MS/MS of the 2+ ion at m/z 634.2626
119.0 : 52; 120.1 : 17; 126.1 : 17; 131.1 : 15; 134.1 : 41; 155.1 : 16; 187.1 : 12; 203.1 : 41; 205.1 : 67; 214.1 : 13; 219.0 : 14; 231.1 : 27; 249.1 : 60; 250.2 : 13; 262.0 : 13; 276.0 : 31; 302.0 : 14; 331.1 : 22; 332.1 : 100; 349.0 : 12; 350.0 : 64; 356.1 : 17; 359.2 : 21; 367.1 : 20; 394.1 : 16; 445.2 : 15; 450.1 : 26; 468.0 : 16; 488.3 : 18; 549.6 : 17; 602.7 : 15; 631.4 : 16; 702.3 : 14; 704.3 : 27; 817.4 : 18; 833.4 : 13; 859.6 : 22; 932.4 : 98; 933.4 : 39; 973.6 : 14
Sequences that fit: {"VMAGETDIDMAD": 0.99}
PTMs: none
Formula: C50H82N12O22S2
Calculated monoisotopic mass: 1266.5108 Da
Precursor error: -0.1 ppm
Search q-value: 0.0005
Protein: Extracellular solute-binding protein family 5 (Ccel_1768, B8I2X6)
Residues: 293-304
Organism: Ruminiclostridium cellulolyticum
Precursor neutral mass: 1266.511 Da
Residues whose order the peaks leave open: V1-M2, T6-D7
Labelled peaks: 932.4 -> b9; 205.1 -> y2; 203.1 -> a2; 134.1 -> y1; 933.4 -> b9 iso1; 704.3 -> b7; 231.1 -> b2; 331.1 -> a4; 359.2 -> b4; 488.3 -> b5; 817.4 -> b8; 302.0 -> b3; 214.1 -> b2-NH3; 187.1 -> y2-H2O

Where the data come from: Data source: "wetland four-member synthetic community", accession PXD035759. Experimental condition: organism: Ruminiclostridium cellulolyticum + Desulfovibrio vulgaris + Methanospirillum hungatei + Methanosaeta concilii; strain: H10 + Hildenborough + JF-1 + GP6; material: cells (quad-culture cell pellet); medium: modified VM medium with 10 g/L cellulose. Digestion protease: trypsin. Instrument: LTQ Orbitrap Elite, HCD. The fragment scans are low resolution (about ±0.5 m/z).